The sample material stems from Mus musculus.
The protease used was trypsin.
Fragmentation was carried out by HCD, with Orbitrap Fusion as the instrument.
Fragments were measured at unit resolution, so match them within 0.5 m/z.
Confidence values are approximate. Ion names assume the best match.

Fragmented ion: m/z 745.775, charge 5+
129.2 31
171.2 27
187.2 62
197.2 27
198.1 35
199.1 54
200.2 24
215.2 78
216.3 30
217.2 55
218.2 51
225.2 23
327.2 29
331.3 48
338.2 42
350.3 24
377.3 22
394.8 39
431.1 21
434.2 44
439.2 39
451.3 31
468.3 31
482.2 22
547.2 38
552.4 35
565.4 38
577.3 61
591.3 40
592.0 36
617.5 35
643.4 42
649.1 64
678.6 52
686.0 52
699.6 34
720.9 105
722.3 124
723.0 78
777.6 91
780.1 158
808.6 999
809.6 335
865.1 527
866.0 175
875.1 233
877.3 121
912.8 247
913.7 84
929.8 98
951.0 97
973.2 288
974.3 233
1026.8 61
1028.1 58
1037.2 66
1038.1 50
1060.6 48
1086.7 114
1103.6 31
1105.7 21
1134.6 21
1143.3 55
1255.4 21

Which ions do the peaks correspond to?
331.3 is y3 +LAK; 468.3 is y4 +H; 377.3 is y6^2+ +RE; 591.3 is y10^2+; 722.3 is y12^2+ +FD; 780.1 is y13^2+ +D; 865.1 is y15^2+ +IG; 929.8 is y16^2+ +E; 973.2 is y17^2+ +S; 1037.2 is y18^2+ +Q; 1143.3 is y20^2+ +IV; 1255.4 is y22^2+ +SH; 875.1 is y23^3+ +I; 912.8 is y24^3+ +L; 215.2 is b2 +LT; 547.2 is b5 +CND; 877.3 is b9; 1103.6 is b11 +LL; 720.9 is b14^2+ +ISH; 777.6 is b15^2+ +I; 129.2 is y1-18; 451.3 is y4-17; 197.2 is b2-18; 187.2 is a2; 1086.7 is y19^2+ or b30^3+

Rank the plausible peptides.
{"LTCNDTSAALLISHIVQSEIGDFDEALDREHLAK": "99%"}

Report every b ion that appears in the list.
b2, b5, b9, b11, b14 and b15.

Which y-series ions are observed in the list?
y3, y4, y6, y10, y12, y13, y15, y16, y17, y18, y20, y22, y23 and y24.